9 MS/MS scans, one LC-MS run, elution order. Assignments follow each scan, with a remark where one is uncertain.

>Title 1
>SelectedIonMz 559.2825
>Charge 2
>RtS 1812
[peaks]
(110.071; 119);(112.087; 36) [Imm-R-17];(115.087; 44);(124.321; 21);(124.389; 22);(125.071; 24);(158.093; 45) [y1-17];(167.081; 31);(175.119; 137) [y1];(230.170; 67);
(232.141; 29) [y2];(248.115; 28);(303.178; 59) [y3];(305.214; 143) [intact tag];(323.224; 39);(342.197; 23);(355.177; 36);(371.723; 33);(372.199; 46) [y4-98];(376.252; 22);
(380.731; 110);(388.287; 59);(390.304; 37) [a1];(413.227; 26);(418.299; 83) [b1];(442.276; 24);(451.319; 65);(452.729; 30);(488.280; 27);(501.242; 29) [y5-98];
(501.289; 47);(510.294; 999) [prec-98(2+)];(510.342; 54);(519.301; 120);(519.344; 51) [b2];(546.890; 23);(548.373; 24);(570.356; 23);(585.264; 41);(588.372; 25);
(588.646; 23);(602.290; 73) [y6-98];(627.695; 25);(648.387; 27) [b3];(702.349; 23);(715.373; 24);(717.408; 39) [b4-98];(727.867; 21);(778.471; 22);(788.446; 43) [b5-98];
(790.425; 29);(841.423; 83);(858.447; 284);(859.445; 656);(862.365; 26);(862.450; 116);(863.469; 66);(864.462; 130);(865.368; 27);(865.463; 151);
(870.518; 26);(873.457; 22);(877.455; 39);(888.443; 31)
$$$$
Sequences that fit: {"(+304.21)-ITES(+79.97)AGR": "99%"}
Mods: a TMTpro tag on the N-terminus and phosphorylation on S4; Calculated mass: 1116.5501 Da; Bond coverage: 6 of 6; Protein match: Calcium load-activated calcium channel (TMCO1, Q9UM00); Residues the ladder does not order: none

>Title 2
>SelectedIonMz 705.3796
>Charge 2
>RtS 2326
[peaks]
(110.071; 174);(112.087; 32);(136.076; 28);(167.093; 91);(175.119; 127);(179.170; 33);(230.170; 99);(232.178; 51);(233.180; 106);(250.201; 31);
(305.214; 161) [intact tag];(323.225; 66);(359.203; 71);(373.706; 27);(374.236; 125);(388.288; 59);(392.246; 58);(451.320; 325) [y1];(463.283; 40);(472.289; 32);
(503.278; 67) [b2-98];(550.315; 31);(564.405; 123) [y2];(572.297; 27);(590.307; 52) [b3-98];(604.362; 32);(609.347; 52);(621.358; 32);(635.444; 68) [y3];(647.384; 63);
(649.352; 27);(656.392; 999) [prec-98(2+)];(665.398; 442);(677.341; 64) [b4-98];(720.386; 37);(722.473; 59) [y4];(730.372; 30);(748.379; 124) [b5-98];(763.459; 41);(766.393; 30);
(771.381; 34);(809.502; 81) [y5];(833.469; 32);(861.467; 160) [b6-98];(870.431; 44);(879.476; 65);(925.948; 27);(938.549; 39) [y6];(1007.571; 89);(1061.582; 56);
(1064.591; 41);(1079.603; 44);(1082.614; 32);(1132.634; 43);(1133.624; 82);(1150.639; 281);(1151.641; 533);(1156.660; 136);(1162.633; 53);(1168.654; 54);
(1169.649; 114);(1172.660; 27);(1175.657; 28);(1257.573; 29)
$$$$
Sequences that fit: {"(+304.21)-S(+79.97)ESSALK(+304.21)": "98%"}
Mods: a TMTpro tag on the N-terminus, phosphorylation on S1 and a TMTpro tag on K7; Calculated mass: 1408.7460 Da; Bond coverage: 6 of 6; Residues the ladder does not order: none

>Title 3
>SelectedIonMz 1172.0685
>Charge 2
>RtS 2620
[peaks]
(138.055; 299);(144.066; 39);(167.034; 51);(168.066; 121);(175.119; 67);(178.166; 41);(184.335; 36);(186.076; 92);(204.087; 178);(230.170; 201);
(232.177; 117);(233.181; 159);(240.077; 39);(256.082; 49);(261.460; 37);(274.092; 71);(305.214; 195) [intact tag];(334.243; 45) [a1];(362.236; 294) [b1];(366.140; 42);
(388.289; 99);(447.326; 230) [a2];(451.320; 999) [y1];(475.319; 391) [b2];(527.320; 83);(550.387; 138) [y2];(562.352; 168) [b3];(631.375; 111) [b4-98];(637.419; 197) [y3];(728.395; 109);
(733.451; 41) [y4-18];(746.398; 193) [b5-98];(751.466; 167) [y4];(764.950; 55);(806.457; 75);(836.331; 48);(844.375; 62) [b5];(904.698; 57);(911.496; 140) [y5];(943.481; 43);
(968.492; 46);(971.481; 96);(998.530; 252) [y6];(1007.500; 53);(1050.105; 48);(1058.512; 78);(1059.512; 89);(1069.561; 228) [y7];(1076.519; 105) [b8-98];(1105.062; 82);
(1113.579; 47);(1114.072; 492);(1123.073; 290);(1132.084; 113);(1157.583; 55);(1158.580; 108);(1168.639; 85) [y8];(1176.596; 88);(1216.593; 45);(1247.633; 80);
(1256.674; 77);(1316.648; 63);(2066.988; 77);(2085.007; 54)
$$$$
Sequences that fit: {"(+304.21)-GISS(+79.97)DNESVASC(+57.02)NSVK(+304.21) with an M+1 precursor": "70%", "(+304.21)-GISSDNES(+79.97)VASC(+57.02)NSVK(+304.21) with an M+1 precursor": "25%"}
The site of the modification is ambiguous.
Protein match: Neuron navigator 2 (NAV2, Q8IVL1)

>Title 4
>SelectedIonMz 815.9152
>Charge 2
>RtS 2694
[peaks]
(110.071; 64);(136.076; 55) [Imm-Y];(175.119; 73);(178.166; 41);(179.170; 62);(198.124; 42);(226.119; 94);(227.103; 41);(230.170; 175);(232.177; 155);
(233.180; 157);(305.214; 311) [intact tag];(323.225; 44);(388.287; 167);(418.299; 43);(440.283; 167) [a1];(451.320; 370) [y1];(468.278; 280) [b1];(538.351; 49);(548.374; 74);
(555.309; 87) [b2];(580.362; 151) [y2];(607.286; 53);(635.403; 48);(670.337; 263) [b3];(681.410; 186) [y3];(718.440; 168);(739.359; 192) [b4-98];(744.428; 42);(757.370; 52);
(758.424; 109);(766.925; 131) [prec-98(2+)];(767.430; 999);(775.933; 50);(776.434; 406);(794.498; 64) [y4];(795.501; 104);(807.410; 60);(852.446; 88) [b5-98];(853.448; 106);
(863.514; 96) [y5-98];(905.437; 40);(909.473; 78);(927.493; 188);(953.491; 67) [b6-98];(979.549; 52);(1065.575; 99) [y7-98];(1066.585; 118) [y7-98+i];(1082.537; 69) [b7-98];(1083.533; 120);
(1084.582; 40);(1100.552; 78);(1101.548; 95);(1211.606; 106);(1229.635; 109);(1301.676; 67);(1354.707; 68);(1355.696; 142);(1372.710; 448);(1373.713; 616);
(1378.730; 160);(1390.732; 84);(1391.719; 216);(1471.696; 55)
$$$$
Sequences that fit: {"(+304.21)-YSDS(+79.97)LTEK(+304.21)": "99%"}
Mods: a TMTpro tag on the N-terminus, phosphorylation on S4 and a TMTpro tag on K8; Calculated mass: 1629.8148 Da; Bond coverage: 7 of 7; Protein match: SWI/SNF-related matrix-associated actin-dependent regulator of chromatin subfamily A member 4 (SMARCA4, P51532); Residues the ladder does not order: none

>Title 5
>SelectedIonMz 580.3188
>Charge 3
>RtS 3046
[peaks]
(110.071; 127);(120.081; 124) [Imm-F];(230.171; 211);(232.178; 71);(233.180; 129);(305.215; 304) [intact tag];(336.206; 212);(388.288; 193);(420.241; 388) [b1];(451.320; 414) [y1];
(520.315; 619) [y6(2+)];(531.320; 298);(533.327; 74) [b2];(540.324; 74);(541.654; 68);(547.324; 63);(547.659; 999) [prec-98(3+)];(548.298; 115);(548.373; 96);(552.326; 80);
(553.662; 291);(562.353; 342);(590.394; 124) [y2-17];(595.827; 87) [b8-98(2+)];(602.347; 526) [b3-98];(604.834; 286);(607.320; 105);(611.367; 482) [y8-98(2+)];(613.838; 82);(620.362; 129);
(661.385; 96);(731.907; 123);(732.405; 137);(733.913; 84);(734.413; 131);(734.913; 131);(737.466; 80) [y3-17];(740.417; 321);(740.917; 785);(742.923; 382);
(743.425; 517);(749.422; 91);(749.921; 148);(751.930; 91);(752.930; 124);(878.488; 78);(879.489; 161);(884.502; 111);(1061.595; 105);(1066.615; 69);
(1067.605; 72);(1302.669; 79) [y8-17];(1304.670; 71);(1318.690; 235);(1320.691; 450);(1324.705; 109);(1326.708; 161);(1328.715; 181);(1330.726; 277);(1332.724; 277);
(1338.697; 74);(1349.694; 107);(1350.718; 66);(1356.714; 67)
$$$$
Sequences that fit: {"(+304.21)-DIS(+79.97)PSTFRK(+304.21)": "98%"}
Mods: a TMTpro tag on the N-terminus, phosphorylation on S3 and a TMTpro tag on K9; Calculated mass: 1737.9312 Da; Bond coverage: 4 of 8; Protein match: Thyroid hormone receptor-associated protein 3 (THRAP3, Q9Y2W1); Residues the ladder does not order: P4-R8

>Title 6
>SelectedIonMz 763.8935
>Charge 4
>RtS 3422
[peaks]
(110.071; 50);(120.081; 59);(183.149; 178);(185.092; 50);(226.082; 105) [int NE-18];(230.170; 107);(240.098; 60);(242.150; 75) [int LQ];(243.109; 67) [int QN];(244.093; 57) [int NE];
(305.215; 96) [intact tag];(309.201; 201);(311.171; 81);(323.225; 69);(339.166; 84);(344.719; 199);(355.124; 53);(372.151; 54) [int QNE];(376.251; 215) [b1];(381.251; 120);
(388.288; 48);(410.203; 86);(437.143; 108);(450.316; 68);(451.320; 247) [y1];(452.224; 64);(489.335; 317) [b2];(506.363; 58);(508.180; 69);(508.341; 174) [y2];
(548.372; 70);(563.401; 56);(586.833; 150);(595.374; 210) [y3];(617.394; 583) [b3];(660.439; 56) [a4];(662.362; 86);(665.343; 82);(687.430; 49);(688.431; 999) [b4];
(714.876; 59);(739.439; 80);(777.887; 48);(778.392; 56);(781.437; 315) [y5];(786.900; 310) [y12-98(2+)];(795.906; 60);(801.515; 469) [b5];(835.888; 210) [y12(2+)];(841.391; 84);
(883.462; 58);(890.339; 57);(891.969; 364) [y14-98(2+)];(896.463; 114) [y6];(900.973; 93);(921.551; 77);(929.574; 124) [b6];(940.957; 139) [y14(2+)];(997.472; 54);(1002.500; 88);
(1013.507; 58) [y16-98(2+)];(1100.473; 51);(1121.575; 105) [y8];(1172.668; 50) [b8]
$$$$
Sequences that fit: {"(+304.21)-ALQALQNEPIPERS(+79.97)PQN(+0.98)GESGK(+304.21)": "90%"}
Mods: a TMTpro tag on the N-terminus, phosphorylation on S14, deamidation on N17 and a TMTpro tag on K22; Calculated mass: 3051.5523 Da; Bond coverage: 14 of 21; Protein match: Double-stranded RNA-binding protein Staufen homolog 2 (STAU2, Q9NUL3); Residues the ladder does not order: N7-E8, P9-I10, P11-S14, P15-Q16, G18-E19

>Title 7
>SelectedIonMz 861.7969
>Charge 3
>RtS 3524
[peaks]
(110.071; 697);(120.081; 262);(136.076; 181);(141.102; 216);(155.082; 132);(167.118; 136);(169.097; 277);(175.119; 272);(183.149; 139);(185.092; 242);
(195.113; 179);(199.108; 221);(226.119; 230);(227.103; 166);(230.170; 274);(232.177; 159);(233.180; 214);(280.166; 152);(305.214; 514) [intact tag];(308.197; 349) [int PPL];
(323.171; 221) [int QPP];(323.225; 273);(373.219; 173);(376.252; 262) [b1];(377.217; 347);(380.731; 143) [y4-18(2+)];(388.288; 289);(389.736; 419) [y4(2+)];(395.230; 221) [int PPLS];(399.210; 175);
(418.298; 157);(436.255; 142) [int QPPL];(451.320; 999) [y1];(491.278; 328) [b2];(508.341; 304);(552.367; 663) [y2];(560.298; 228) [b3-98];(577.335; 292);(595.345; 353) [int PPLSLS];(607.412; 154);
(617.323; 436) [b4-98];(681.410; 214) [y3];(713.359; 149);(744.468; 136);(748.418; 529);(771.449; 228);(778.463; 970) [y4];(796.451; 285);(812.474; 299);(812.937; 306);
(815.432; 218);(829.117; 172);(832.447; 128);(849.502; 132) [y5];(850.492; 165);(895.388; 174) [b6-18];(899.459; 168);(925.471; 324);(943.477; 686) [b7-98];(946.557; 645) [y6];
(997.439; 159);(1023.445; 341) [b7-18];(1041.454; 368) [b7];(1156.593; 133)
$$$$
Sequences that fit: {"(+304.21)-ADS(+79.97)GPTQPPLSLSPAPETK(+304.21) with an M+2 precursor": "90%"}
Mods: a TMTpro tag on the N-terminus, phosphorylation on S3 and a TMTpro tag on K19; Calculated mass: 2580.3333 Da; Bond coverage: 9 of 18; Protein match: Protein transport protein Sec16A (SEC16A, O15027); Residues the ladder does not order: S3-Q7, P8-S13

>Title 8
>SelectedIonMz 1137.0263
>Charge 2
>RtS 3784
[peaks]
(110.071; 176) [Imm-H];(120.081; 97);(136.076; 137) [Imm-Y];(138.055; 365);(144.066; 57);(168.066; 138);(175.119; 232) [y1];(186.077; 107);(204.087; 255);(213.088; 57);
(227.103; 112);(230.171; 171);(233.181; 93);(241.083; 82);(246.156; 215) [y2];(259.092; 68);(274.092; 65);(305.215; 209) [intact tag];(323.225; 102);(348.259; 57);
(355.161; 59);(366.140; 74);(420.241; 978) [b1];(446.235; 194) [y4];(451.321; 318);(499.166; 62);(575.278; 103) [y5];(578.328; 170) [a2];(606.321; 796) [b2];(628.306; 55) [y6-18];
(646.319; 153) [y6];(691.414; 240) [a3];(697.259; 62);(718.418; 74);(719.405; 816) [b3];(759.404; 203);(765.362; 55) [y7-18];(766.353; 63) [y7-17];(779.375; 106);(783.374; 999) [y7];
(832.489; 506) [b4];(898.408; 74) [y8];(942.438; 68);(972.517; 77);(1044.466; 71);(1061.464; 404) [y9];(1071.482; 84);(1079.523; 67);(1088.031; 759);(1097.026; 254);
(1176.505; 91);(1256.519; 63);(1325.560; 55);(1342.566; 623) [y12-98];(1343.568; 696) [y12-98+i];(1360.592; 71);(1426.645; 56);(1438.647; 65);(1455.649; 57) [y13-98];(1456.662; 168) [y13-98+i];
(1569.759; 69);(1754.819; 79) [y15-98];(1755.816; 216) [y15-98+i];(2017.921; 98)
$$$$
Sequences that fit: {"(+304.21)-DWILPS(+79.97)DYDHAEAEAR with an M+1 precursor": "90%"}
Mods: a TMTpro tag on the N-terminus and phosphorylation on S6; Calculated mass: 2271.0170 Da; Bond coverage: 12 of 15; Protein match: Calumenin (CALU, O43852); Residues the ladder does not order: P5-D7, A13-E14

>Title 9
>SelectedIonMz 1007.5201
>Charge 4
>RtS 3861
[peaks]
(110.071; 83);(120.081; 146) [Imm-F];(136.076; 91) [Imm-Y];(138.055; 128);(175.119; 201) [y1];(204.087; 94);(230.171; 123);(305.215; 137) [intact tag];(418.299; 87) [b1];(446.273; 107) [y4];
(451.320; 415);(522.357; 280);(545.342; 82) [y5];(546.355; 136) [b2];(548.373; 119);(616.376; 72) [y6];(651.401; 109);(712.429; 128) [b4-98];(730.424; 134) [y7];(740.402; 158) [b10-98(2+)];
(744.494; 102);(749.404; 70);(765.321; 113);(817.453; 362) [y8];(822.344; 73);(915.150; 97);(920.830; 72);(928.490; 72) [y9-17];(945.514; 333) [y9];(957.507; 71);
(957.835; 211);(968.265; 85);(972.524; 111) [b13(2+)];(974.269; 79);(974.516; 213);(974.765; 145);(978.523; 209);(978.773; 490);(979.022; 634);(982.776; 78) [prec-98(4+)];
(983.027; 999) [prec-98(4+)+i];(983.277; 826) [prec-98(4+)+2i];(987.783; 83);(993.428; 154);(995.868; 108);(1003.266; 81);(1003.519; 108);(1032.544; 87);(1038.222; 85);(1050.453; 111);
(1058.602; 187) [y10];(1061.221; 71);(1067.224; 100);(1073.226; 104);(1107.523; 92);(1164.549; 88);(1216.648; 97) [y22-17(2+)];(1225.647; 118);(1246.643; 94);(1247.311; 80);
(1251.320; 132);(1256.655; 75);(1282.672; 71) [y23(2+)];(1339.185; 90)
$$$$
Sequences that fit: {"(+304.21)-LQPS(+79.97)PNRREDRPISFYQLGSNQLQSNAVSLAR with an M+1 precursor": "40%", "(+304.21)-LQPS(+79.97)PNRREDRPISFYQLGSN(+0.98)QLQSNAVSLAR": "20%", "(+304.21)-LQPS(+79.97)PNRREDRPISFYQLGSNQ(+0.98)LQSNAVSLAR": "15%", "(+304.21)-LQPS(+79.97)PNRREDRPISFYQ(+0.98)LGSNQLQSNAVSLAR": "10%"}
A deamidated peptide is hard to tell from a heavier isotope of the unmodified one.
Protein match: Arf-GAP with SH3 domain, ANK repeat and PH domain-containing protein 2 (ASAP2, O43150)

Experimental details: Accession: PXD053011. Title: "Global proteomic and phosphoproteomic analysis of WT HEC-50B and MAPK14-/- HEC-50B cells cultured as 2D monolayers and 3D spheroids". This sample is of Homo sapiens origin. The study asks how 3D spheroid culture, which mimics malignant peritoneal effusion, changes the proteome and phosphoproteome of high grade endometrial carcinoma cells, and whether the kinase MAPK14 (p38a) is needed for these changes. Wild type and MAPK14 knockout HEC-50B cells were grown as 2D monolayers or 3D spheroids for 12 days in biological triplicate, then TMTpro 16plex labelled and pooled. These runs are the phosphopeptide-enriched fractions of the pooled plex. The sample: strain: HEC-50B; material: cells; time: 12 days culture; extract: phosphopeptides (Fe-NTA enrichment); mixed conditions: wild type and MAPK14 knockout, 2D monolayer and 3D spheroid; fraction: 1. Enzyme: trypsin. The measurements used Orbitrap Exploris 480 as the mass spectrometer and HCD for fragmentation.